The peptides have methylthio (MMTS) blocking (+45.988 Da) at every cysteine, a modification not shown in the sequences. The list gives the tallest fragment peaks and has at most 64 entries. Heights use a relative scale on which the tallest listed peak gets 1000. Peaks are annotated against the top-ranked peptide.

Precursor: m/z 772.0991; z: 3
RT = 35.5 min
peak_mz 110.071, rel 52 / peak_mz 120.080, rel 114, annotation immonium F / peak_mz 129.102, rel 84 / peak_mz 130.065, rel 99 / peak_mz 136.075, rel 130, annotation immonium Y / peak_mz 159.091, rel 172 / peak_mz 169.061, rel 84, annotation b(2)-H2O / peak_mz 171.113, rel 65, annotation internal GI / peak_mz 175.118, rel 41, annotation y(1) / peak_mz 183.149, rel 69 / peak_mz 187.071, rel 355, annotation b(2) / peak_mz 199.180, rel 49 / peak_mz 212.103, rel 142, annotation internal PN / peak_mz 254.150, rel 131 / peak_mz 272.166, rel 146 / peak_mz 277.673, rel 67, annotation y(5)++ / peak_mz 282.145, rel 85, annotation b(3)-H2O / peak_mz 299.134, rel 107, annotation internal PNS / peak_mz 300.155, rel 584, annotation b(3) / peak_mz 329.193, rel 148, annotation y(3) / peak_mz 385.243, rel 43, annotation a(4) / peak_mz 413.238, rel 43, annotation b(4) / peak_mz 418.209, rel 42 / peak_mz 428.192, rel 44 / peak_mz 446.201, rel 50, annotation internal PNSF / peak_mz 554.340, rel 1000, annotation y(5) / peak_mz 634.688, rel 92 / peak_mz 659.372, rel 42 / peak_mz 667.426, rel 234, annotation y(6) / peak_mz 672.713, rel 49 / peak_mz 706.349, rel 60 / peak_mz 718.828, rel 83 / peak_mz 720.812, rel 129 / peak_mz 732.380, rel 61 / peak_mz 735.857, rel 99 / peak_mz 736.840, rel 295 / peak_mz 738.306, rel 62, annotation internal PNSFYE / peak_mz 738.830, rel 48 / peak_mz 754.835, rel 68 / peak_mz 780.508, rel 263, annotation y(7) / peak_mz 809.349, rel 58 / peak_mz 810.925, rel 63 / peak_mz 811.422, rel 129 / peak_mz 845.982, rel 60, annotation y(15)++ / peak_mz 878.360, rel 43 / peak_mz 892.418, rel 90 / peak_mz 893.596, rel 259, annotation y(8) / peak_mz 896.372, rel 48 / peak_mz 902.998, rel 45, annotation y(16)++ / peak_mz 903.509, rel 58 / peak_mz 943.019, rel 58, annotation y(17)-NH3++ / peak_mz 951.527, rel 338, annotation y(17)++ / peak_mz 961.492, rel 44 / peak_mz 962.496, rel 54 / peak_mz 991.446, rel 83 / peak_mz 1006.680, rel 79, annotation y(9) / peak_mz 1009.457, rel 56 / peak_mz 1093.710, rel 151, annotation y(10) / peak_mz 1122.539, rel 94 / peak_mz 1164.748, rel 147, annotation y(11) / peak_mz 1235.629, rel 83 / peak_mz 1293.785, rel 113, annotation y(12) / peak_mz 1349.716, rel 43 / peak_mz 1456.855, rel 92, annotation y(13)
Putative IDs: {"EGILPNSFYEASIILIPKPGR": 0.99}
Mods: none
Calculated monoisotopic mass: 2313.2733 Da
Mass error: +1.0 ppm
Cleavages seen: 16 of 20
Protein: LINE-1 retrotransposable element ORF2 protein (O00370)
Observed mass: 2313.275 Da
Order taken from the database: E1-G2, S7-F8, P17-K18, P19-G20

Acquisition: The biological source of the sample is Homo sapiens. Purified recombinant human LINE-1 ORF2p was cross-linked with the reagent BS3 to obtain distance restraints for structural modelling. Full-length ORF2p was cross-linked at different BS3 amounts or times. The sample: material: purified full-length ORF2p protein; treatment: BS3 cross-linker. The protein sample was treated with trypsin for digestion. Instrument: Orbitrap Exploris 480, HCD.